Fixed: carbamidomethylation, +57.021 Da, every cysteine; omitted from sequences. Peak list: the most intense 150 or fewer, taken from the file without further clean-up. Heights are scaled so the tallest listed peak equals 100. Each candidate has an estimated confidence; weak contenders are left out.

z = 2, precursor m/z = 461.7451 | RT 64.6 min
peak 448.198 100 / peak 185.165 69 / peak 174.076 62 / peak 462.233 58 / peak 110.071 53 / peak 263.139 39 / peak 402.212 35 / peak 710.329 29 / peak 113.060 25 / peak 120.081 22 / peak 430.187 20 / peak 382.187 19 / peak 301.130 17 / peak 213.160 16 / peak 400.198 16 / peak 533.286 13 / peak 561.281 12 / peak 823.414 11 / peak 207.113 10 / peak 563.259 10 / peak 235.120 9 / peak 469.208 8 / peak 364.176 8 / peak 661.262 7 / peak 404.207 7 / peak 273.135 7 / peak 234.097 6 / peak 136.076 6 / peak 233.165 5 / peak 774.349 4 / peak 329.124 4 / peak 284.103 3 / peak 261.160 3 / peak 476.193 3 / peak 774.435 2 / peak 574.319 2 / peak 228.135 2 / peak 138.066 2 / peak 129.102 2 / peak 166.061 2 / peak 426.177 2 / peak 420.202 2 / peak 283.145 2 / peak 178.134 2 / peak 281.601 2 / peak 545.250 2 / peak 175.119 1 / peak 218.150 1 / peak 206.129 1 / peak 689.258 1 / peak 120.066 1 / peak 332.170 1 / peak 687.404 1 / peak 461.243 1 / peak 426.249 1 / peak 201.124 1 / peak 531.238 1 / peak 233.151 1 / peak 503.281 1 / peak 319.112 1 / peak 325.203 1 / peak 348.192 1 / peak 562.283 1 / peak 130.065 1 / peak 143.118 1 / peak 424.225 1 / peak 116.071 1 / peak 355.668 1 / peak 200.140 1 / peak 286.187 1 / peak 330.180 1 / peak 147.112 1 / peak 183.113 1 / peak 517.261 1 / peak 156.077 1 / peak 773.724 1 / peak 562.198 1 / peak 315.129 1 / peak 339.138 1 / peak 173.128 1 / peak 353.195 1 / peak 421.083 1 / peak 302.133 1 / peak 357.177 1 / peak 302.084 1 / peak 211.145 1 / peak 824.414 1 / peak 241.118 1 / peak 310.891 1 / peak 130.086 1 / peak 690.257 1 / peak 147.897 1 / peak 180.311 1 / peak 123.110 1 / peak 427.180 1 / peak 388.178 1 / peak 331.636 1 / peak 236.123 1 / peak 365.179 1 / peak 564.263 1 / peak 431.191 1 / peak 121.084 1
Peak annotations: imm. H 110.071, imm. F 120.081, imm. F isotope 121.084, imm. Y 136.076, a2 185.165, b2 213.160, y2 263.139, y5 2+ 355.668, y3-H2O 382.187, y3 400.198, internal LFY 424.225, internal FYH 448.198, y4-H2O 545.250, internal LFYH 561.281, internal LFYH isotope 562.283, y4 563.259, y4 isotope 564.263, y5 710.329, y6 823.414, y6 isotope 824.414
Possible peptides:
* VLFYHPF, 98%
Monoisotopic mass: 921.4749 Da | Precursor neutral mass: 921.476 Da | Specificity: one end was not made by the enzyme

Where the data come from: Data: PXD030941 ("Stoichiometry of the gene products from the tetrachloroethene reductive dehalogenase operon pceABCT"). The peptides result from digestion with trypsin. Spectra from Orbitrap Exploris 480.